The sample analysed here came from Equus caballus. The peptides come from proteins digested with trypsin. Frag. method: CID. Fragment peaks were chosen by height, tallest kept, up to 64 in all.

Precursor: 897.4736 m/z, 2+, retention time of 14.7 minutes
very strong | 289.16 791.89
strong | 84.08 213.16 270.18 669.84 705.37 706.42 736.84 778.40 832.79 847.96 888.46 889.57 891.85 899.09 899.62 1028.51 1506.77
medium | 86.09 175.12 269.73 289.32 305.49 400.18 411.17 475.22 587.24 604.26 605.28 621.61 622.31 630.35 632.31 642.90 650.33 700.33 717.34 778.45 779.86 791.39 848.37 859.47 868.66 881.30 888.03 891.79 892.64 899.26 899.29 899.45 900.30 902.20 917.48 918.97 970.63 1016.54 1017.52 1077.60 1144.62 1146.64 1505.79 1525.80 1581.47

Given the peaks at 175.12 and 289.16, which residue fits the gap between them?
Here the gap is 114.04, a match for asparagine (N) with its residue mass of 114.04.

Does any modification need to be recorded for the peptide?
Nope.

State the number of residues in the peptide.
Number of residues: 17.

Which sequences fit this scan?
VLGDAGHKVTVLEADNR (prob. 99%)

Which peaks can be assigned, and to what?
84.08 [imm. K-NH3], 86.09 [imm. L/I], 175.12 [y1], 213.16 [b2], 270.18 [b3], 289.16 [y2], 475.22 [y4], 587.24 [y5-NH3], 604.26 [y5], 632.31 [b7-H2O], 650.33 [b7], 700.33 [y6-NH3], 705.37 [y13++], 791.39 [y15++], 847.96 [y16++], 859.47 [b9-H2O], 888.46 [precursor-H2O++], 899.45 [y8-H2O], 917.48 [y8], 1016.54 [y9], 1077.60 [b11], 1144.62 [y10], 1505.79 [b15], 1506.77 [y14-H2O]

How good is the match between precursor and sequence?
The deviation from the calculated m/z of 897.4789 is -5.9 ppm.